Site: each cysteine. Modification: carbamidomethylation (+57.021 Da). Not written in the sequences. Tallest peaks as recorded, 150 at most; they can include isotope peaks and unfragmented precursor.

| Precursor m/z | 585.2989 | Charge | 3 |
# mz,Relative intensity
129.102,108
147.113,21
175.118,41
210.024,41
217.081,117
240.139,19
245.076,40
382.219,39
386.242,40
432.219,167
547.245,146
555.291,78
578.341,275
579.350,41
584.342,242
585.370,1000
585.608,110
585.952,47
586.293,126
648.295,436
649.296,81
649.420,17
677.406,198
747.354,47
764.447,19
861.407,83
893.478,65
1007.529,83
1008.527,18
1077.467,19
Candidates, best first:
1. RPGAPVVSENVTDAGER: 99%
PTMs: none
Calculated monoisotopic mass: 1752.8755 Da
Error: -0.3 ppm
Intensity explained: 50%
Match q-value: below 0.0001
Protein's organism: Pseudomonas putida
Order not shown by the fragments: R1-A4, A14-E16
Peaks accounted for:
175.12 → y1
432.22 → y4
547.25 → y5
648.30 → y6
747.35 → y7
861.41 → y8
1077.47 → y10
382.22 → b4
240.14 → b5^2
578.34 → b6
677.41 → b7
764.45 → b8
893.48 → b9
1007.53 → b10
217.08 → int. SE
579.35 → b6 isotope
649.30 → y6 isotope
1008.53 → b10 isotope

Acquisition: Organism(s): Pseudomonas putida KT2440. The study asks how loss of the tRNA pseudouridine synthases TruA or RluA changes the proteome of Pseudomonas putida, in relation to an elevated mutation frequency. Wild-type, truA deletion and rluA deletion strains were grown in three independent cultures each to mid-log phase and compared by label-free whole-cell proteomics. Recorded for this sample: strain: PaW85 (KT2440 isogenic); material: whole cells; genotype: wild type; medium: M9 glucose + casamino acids; time: mid-log phase. Peptides were generated by digestion with trypsin. Run on LTQ Orbitrap XL.